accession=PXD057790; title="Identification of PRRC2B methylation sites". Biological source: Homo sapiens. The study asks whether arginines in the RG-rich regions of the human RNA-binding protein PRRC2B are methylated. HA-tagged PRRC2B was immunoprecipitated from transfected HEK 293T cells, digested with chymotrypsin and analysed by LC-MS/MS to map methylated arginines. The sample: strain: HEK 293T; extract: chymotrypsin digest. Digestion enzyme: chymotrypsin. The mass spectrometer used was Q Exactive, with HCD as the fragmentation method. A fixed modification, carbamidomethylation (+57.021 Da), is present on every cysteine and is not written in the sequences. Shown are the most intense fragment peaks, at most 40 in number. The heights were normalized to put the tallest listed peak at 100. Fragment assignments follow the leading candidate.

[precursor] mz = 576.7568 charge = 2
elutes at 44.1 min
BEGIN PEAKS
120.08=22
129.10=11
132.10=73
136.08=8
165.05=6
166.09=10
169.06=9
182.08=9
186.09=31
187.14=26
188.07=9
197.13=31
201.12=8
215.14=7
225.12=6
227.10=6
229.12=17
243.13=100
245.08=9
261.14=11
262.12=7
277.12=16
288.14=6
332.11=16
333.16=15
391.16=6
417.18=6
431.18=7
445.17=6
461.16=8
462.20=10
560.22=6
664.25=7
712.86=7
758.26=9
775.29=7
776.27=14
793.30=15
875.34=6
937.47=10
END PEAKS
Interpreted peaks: 132.10 is y1; 261.14 is y2; 186.09 is b2; 333.16 is b3; 462.20 is b4; 664.25 is b6; 793.30 is b7; 243.13 is y2-H2O; 169.06 is b2-NH3; 445.17 is b4-NH3; 775.29 is b7-H2O; 776.27 is b7-NH3; 875.34 is b8-NH3; 201.12 is int(EV-CO); 229.12 is int(EV); 245.08 is int(DE); 262.12 is int(NF); 277.12 is int(FE); 332.11 is int(ESD); 391.16 is int(NFE); 431.18 is int(SDEV); 120.08 is imm F
Peptide: ANFESDEVEL, 99%
Modified residues: none | Formula: C49H73N11O21 | Calculated mass: 1151.4982 Da | Precursor mass error: +0.7 ppm | Intensity explained: 69% | Bond coverage: 7 of 9 | Protein: Heterogeneous nuclear ribonucleoprotein U (HNRNPU, Q00839) | Measured neutral mass: 1151.499 Da